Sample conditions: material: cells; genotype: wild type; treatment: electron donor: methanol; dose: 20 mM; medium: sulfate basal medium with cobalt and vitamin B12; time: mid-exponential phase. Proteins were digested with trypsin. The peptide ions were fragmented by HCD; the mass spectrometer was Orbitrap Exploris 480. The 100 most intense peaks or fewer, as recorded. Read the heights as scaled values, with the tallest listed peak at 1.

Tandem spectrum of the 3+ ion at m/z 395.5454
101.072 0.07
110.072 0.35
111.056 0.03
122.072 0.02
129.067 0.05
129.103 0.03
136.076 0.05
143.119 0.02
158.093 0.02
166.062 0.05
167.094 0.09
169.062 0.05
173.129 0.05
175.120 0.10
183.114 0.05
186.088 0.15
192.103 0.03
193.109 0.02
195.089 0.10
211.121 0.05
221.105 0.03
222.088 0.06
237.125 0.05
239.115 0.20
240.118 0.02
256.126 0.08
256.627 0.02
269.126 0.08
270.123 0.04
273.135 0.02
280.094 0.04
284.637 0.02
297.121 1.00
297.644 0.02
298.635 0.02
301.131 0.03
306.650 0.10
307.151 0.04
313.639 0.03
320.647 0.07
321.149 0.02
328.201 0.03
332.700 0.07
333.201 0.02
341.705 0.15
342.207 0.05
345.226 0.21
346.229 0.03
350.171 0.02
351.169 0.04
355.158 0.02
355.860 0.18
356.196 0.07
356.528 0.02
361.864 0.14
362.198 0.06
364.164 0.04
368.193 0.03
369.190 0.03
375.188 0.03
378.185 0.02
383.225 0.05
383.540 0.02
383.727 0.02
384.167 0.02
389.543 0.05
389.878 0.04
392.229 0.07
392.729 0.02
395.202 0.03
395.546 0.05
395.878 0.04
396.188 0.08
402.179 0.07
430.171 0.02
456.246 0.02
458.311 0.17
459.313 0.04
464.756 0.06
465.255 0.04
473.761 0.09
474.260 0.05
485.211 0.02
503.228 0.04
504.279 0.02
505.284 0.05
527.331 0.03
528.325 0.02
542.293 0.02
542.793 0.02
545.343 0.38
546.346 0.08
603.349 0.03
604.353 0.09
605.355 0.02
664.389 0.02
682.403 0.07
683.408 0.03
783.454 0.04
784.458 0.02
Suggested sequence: THYTHSLGIR
Assignment confidence: 0.99
Theoretical neutral mass: 1183.6098 Da; Explained intensity: 52%; Observed mass: 1183.614 Da; Order not fixed by the main ion series: G8-I9
Interpreted peaks:
110.072 imm(H)
111.056 b2-H2O^2
136.076 imm(Y)
158.093 y1-NH3
175.120 y1
211.121 a2
221.105 b2-H2O
239.115 b2
240.118 b2 M+1
273.135 int HY-CO
301.131 int HY
320.647 b5^2
321.149 b5^2 M+1
328.201 y3-NH3
332.700 y6-H2O^2
333.201 y6-H2O^2 M+1
341.705 y6^2
342.207 y6^2 M+1
345.226 y3
346.229 y3 M+1
355.158 b6-H2O^2
361.864 y9^3
362.198 y9^3 M+1
364.164 b6^2
383.225 y7-H2O^2
383.727 y7-H2O^2 M+1
384.167 b3-H2O
389.543 prec-H2O^3
389.878 prec-H2O^3 M+1
392.229 y7^2
392.729 y7^2 M+1
395.546 prec^3
395.878 prec^3 M+1
402.179 b3
458.311 y4
459.313 y4 M+1
464.756 y8-H2O^2
465.255 y8-H2O^2 M+1
473.761 y8^2
474.260 y8^2 M+1
503.228 b4
527.331 y5-H2O
542.293 y9^2
542.793 y9^2 M+1
545.343 y5
546.346 y5 M+1
664.389 y6-H2O
682.403 y6
683.408 y6 M+1
783.454 y7
784.458 y7 M+1